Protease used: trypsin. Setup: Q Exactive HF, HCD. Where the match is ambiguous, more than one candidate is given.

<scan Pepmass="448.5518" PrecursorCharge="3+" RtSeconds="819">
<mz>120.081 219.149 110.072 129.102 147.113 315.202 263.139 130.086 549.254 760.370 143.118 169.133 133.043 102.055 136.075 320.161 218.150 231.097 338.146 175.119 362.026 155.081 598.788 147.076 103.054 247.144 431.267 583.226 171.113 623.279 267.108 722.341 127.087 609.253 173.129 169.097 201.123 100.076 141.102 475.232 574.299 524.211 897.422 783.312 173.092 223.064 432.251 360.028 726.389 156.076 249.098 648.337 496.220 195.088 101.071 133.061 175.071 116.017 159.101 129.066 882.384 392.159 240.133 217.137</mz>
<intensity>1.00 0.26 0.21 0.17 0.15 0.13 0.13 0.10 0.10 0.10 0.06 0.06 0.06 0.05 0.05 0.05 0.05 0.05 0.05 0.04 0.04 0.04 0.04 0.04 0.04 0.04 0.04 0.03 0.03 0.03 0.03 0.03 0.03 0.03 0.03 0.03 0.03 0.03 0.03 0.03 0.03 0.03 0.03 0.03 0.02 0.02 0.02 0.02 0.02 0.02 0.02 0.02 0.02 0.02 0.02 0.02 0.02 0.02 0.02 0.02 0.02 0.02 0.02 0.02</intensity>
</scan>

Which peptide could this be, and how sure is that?
1. FVAEHGEVC(+57.02)PAK, very strong

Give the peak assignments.
imm E	102.055
imm H	110.072
imm F	120.081
y1-H2O	129.102
y1-NH3	130.086
imm C(cam)	133.043
int PA-CO	141.102
int VA-CO	143.118
y1	147.113
int PA	169.097
int VA	171.113
int HG	195.088
y2-NH3	201.123
y2	218.150
a2	219.149
b2	247.144
int EH-H2O	249.098
int EH	267.108
y3	315.202
int AEH	338.146
y4	475.232
y10++	549.254
y5	574.299
y11++	598.788
y7	760.370
y8	897.422

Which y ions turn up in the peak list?
y1, y2, y3, y4, y5, y7, y8, y10 and y11.

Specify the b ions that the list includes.
b2.

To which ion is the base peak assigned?
The ion imm F gives the peak at m/z 120.081; it corresponds to the immonium ion of phenylalanine.